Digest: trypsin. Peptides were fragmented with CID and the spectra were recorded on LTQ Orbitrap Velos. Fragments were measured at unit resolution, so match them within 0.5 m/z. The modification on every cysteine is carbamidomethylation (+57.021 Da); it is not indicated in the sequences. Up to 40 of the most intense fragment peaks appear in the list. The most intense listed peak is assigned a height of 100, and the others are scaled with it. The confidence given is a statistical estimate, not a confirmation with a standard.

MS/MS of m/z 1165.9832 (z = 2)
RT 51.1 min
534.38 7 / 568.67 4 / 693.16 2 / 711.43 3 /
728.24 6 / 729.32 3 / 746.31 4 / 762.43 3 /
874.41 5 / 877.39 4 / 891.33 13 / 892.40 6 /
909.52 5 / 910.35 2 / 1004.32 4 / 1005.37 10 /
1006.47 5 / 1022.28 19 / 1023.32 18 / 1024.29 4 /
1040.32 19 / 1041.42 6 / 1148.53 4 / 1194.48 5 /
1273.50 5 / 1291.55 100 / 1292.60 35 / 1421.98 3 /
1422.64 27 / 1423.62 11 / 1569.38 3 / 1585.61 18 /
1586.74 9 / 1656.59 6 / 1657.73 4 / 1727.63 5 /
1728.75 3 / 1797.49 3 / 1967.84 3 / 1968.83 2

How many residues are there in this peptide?
Number of residues: 22.

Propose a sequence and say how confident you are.
SDGTNEAAYMPGMEDLDGIGCK, 0.99

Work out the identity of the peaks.
534.38	y5
762.43	y7
877.39	y8
1006.47	y9
1291.55	y12
1422.64	y13
1585.61	y14
1656.59	y15
1727.63	y16
746.31	b8
909.52	b9
1040.32	b10
1967.84	b19
1273.50	y12-H2O
728.24	b8-H2O
891.33	b9-H2O
1022.28	b10-H2O
910.35	b9 isotope
1041.42	b10 isotope
1292.60	y12 isotope
1423.62	y13 isotope
1586.74	y14 isotope
1657.73	y15 isotope
1728.75	y16 isotope
1968.83	b19 isotope

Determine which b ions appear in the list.
b8, b9, b10 and b19.

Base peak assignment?
The signal at m/z 1291.55 is annotated y12: the last 12 residues (PGMEDLDGIGCK), charge 1+.